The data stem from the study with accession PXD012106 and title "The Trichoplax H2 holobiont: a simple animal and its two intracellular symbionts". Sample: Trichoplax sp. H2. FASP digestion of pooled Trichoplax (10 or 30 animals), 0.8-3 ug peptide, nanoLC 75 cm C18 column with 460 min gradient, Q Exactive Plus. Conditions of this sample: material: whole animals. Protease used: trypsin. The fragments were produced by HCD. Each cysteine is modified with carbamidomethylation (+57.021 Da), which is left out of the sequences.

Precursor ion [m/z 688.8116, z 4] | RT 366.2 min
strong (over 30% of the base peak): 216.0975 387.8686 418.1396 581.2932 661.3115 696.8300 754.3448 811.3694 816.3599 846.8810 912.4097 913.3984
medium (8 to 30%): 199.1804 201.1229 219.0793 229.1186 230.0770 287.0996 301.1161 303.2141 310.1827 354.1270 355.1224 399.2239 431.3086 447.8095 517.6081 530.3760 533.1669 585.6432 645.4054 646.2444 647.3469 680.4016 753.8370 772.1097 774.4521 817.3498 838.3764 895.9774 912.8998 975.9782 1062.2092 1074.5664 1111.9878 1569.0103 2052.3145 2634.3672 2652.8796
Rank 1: AVIDMGNDLMANDACSGNEEDVKKR
Certainty: very high, 99%
Formula: C109H182N34O43S3; Intensity explained: 66%; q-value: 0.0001; Protein: SH3 domain-containing protein (TRIADDRAFT_59818, B3S6I6); Position in protein: 1554-1578; Observed mass: 2751.217 Da; Residues whose order the peaks leave open: A1-D4, G6-D8, G17-E19, K24-R25
Fragment assignments:
mz,ion
846.8810,y15^2
696.8300,y12^2
912.4097,y16^2
387.8686,y10^3
811.3694,y14^2
661.3115,y11^2
754.3448,y13^2
816.3599,b8
581.2932,y10^2
418.1396,internal-DMGN
201.1229,internal-ID-CO
399.2239,b4
303.2141,y2
530.3760,y4
838.3764,y15-NH3^2
1111.9878,y20^2
301.1161,internal-AND
431.3086,y3
229.1186,internal-ID
1074.5664,y9
645.4054,y5
230.0770,internal-ND
774.4521,y6
287.0996,internal-GND